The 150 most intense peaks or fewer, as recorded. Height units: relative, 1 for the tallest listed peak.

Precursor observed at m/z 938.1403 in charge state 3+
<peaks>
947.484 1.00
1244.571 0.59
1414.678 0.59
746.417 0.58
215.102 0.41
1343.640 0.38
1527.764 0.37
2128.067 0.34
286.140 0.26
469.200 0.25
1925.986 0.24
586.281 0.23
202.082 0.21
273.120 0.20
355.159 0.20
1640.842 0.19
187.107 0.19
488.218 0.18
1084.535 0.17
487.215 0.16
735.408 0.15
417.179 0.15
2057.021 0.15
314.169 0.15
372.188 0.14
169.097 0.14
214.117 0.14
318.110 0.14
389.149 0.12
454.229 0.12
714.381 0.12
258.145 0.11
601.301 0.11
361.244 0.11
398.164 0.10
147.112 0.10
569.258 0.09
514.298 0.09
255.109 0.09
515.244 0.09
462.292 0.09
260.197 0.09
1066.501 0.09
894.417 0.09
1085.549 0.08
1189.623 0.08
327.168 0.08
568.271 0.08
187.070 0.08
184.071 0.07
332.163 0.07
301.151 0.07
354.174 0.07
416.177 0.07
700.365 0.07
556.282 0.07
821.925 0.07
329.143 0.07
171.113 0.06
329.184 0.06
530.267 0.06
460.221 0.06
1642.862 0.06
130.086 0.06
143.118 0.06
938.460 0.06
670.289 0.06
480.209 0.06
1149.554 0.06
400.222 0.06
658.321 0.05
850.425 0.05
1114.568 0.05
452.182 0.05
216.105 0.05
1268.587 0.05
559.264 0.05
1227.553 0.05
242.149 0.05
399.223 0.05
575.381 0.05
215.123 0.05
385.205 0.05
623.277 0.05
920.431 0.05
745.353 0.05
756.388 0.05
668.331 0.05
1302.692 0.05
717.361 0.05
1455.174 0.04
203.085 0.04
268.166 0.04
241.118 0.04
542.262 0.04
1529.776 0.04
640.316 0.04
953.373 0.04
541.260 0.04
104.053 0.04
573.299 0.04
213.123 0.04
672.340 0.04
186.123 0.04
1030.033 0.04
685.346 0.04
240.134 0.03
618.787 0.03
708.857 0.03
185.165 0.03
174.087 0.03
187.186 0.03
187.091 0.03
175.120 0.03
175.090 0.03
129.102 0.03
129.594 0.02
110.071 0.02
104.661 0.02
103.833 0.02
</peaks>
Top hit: VDVNSAVAMGEVILAVC(cam)HPDC(cam)ITTIK [99%]
Modified residues: carbamidomethylation on C17 and carbamidomethylation on C21; Formula: C120H202N32O39S3; Error: +0.8 ppm; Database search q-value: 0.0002; Observed mass: 2811.399 Da; Order not fixed by the main ion series: V1-D2, N4-S5, G10-V12
Peak assignments:
| m/z | ion |
|---|---|
| 147.112 | y(1) |
| 260.197 | y(2) |
| 361.244 | y(3) |
| 462.292 | y(4) |
| 575.381 | y(5) |
| 735.408 | y(6) |
| 850.425 | y(7) |
| 947.484 | y(8) |
| 1084.535 | y(9) |
| 1244.571 | y(10) |
| 1343.640 | y(11) |
| 1414.678 | y(12) |
| 1527.764 | y(13) |
| 1640.842 | y(14) |
| 1925.986 | y(17) |
| 2057.021 | y(18) |
| 2128.067 | y(19) |
| 215.102 | b(2) |
| 314.169 | b(3) |
| 515.244 | b(5) |
| 586.281 | b(6) |
| 685.346 | b(7) |
| 756.388 | b(8) |
| 129.102 | y(1)-H2O |
| 130.086 | y(1)-NH3 |
| 1227.553 | y(10)-NH3 |
| 568.271 | b(6)-H2O |
| 569.258 | b(6)-NH3 |
| 668.331 | b(7)-NH3 |
| 1268.587 | b(24)-NH3(2+) |
| 187.107 | a(2) |
| 143.118 | internal AV-CO |
| 171.113 | internal AV |
| 174.087 | internal NS-CO |
| 175.090 | internal AM-CO |
| 184.071 | internal NS-H2O |
| 186.123 | internal VN-CO |
| 187.070 | internal GE |
| 202.082 | internal NS |
| 203.085 | internal AM |
| 214.117 | internal VN |
| 240.134 | internal SAV-H2O |
| 242.149 | internal AVA |
| 255.109 | internal NSA-H2O |
| 258.145 | internal SAV |
| 273.120 | internal NSA |
| 286.140 | internal GEV |
| 301.151 | internal VNS |
| 318.110 | internal MGE |
| 329.143 | internal DVN |
| 329.184 | internal SAVA |
| 372.188 | internal VNSA |
| 389.149 | internal DC(cam)I |
| 399.223 | internal GEVI |
| 416.177 | internal DVNS |
| 417.179 | internal MGEV |
| 104.053 | Imm-M |
| 110.071 | Imm-H |
| 216.105 | b(2) 13C |

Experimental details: Proteolysis was carried out with trypsin. Instrument used: Orbitrap Fusion Lumos.